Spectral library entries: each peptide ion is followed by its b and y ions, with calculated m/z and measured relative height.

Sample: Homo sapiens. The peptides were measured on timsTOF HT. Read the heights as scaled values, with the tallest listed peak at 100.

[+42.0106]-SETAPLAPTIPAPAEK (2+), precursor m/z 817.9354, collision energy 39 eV
- (259.092 61) "b2"
- (276.155 68) "y2"
- (360.140 87) "b3"
- (431.177 74) "b4"
- (444.245 42) "y4"
- (528.230 81) "b5"
- (612.335 44) "y6"
- (641.314 52) "b6"
- (712.351 75) "b7"
- (923.520 88) "y9"
- (994.557 100) "y10"
- (1204.694 71) "y12"

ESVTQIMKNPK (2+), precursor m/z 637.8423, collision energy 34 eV
- (358.208 63) "y3"
- (486.303 60) "y4"
- (545.257 70) "b5"
- (617.344 59) "y5"
- (730.428 24) "y6"
- (858.487 48) "y7"
- (959.534 100) "y8"
- (1031.519 40) "b9"

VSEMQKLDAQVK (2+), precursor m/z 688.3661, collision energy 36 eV
- (246.181 58) "y2"
- (316.150 76) "b3"
- (374.240 33) "y3"
- (445.277 61) "y4"
- (560.304 46) "y5"
- (575.249 26) "b5"
- (673.388 56) "y6"
- (703.344 22) "b6"
- (801.483 33) "y7"
- (816.428 100) "b7"
- (929.541 46) "y8"
- (931.455 37) "b8"
- (1060.582 48) "y9"
- (1229.620 48) "b11"

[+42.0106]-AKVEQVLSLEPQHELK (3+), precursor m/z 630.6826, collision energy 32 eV
- (349.198 100) "b6^2"
- (376.208 65) "y6^2"
- (470.261 48) "b4"
- (497.272 48) "y8^2"
- (526.298 31) "y4"
- (540.788 57) "y9^2"
- (598.320 39) "b5"
- (697.388 30) "b6"
- (751.404 78) "b13^2"
- (751.410 52) "y6"
- (775.415 37) "y13^2"
- (810.472 66) "b7"
- (880.452 35) "y7"
- (897.504 69) "b8"
- (993.536 56) "y8"
- (1080.568 33) "y9"
- (1139.631 52) "b10"

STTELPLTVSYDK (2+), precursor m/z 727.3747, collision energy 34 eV
- (290.135 16) "b3"
- (419.177 28) "b4"
- (532.261 100) "b5"
- (611.304 35) "y5"
- (629.314 45) "b6"
- (922.488 66) "y8"
- (1035.572 19) "y9"
- (1164.615 26) "y10"
- (1265.662 27) "y11"

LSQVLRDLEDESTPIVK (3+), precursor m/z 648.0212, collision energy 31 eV
- (428.250 38) "b4"
- (456.318 45) "y4"
- (463.277 59) "b8^2"
- (557.366 89) "y5"
- (644.398 20) "y6"
- (757.907 78) "y13^2"
- (773.440 64) "y7"
- (807.441 100) "y14^2"
- (812.462 39) "b7"
- (871.470 74) "y15^2"
- (888.467 22) "y8"
- (914.986 25) "y16^2"
- (1017.510 34) "y9"
- (1054.589 25) "b9"

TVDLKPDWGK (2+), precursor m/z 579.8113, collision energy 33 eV
- (316.150 40) "b3"
- (602.293 100) "y5"
- (769.409 53) "b7"
- (843.472 28) "y7"
- (955.488 35) "b8"
- (958.499 16) "y8"

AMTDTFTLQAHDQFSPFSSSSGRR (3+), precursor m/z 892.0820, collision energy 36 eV
- (419.159 88) "b4"
- (534.265 62) "y10^2"
- (768.323 49) "b7"
- (881.407 39) "b8"
- (897.419 30) "y16^2"
- (953.961 43) "y17^2"
- (1004.485 55) "y18^2"
- (1078.019 100) "y19^2"
- (1186.057 72) "y21^2"
- (1214.591 38) "y11"
- (1236.581 41) "y22^2"
- (1332.589 33) "b12"

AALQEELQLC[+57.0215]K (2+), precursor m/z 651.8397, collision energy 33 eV
- (307.143 100) "y2"
- (384.224 29) "b4"
- (420.228 18) "y3"
- (548.286 57) "y4"
- (642.309 40) "b6"
- (661.370 38) "y5"
- (790.413 22) "y6"
- (883.452 34) "b8"
- (919.455 51) "y7"
- (1047.514 41) "y8"